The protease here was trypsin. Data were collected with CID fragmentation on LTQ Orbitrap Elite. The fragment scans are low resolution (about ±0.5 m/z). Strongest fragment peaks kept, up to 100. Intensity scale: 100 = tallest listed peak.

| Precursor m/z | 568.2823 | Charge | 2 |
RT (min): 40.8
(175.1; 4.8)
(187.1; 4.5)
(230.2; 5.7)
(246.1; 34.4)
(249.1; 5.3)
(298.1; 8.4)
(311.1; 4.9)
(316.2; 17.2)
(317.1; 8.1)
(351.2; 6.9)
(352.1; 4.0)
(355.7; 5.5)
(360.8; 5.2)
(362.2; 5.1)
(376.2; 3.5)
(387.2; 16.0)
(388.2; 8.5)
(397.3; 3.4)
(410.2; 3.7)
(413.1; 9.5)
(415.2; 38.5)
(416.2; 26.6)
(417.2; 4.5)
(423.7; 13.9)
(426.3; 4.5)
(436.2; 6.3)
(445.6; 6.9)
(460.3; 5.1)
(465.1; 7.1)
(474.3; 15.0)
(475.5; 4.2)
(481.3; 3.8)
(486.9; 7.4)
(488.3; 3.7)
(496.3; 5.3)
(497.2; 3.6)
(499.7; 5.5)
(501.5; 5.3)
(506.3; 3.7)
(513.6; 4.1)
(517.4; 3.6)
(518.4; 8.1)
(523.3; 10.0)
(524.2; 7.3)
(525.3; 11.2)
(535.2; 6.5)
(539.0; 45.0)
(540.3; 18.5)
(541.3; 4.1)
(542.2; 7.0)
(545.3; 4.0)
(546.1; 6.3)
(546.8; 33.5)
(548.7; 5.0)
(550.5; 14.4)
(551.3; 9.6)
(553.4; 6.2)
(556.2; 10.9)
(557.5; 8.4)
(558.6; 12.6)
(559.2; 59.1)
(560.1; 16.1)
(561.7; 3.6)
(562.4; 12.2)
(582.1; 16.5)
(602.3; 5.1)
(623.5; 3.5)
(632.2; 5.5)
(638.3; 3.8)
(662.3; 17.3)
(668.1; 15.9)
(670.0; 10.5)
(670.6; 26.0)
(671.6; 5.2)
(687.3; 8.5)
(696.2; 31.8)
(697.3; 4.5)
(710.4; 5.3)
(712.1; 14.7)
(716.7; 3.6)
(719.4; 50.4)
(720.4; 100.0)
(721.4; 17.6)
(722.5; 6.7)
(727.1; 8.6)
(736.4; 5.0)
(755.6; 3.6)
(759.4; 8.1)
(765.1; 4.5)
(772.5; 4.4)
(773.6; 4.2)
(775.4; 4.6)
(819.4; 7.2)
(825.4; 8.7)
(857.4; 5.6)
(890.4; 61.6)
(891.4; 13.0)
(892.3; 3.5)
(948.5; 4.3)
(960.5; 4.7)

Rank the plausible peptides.
#1 YFDHVLDAR [very high]

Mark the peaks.
175.1 -> y1 | 246.1 -> y2 | 311.1 -> b2 | 413.1 -> y7++ | 426.3 -> b3 | 474.3 -> y4 | 475.5 -> y4 13C | 545.3 -> b4-H2O | 556.2 -> y5-NH3 | 559.2 -> p-H2O++ | 662.3 -> b5 | 710.4 -> y6 | 775.4 -> b6 | 825.4 -> y7 | 890.4 -> b7 | 891.4 -> b7 13C

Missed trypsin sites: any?
No missed cleavages.

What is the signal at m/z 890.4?
Ion b7 is the peak at m/z 890.4: the first 7 residues (YFDHVLD), charge 1+.